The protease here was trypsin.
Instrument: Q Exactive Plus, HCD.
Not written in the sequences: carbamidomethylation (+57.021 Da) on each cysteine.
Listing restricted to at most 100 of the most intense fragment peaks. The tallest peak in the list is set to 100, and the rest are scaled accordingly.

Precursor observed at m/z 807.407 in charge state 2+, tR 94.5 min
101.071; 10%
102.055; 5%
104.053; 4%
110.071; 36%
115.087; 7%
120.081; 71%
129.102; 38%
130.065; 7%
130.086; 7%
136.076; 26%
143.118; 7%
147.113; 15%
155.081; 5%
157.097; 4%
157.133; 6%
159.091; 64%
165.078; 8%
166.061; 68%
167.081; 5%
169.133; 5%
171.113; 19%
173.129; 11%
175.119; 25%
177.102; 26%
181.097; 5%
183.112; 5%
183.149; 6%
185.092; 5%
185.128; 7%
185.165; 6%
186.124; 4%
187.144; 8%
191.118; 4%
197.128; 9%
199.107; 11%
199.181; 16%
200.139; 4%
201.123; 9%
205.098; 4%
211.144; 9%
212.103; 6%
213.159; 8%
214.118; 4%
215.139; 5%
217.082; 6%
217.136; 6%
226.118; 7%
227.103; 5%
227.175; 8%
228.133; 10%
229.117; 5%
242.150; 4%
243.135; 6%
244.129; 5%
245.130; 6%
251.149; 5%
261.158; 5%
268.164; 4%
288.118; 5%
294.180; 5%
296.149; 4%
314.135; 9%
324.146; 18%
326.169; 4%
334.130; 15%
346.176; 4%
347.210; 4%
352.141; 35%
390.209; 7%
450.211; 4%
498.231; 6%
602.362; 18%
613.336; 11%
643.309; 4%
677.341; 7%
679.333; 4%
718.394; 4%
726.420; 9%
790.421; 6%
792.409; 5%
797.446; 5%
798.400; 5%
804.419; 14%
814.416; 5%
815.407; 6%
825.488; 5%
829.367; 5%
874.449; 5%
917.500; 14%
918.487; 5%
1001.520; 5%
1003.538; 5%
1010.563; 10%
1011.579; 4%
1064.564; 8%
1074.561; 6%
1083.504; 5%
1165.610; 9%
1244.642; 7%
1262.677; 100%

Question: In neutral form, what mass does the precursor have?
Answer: M = (m/z − 1.00728) × 2 = 1612.799 Da.

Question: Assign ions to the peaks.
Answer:
mz,ion
175.119,y1 +R
390.209,y4 +GAS
602.362,y6 +IV
804.419,y8 +SD
917.500,y9 +I
1064.564,y10 +F
1165.610,y11 +T
1262.677,y12 +P
166.061,b1 +[Formyl]-H
352.141,b2 +W
334.130,b2-H2O
324.146,a2
798.400,p-H2O²⁺
129.102,int. VG-CO
157.097,int. VG
171.113,int. PT-CO
173.129,int. IS-CO
181.097,int. PT-H2O
183.112,int. IS-H2O
185.165,int. IV-CO
199.107,int. PT
201.123,int. IS
213.159,int. IV
228.133,int. VGA
229.117,int. DI
261.158,int. FI
346.176,int. PTF
110.071,imm. H
120.081,imm. F
159.091,imm. W

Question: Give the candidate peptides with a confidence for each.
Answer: [Formyl]-HWPTFISDIVGASR [85%]; or other [15%]

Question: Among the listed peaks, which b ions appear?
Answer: b1 and b2.

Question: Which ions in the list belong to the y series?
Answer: y1, y4, y6, y8, y9, y10, y11 and y12.

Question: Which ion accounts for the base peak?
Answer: m/z 1262.677 is assigned as y12, that is, the last 12 residues (PTFISDIVGASR), charge 1+.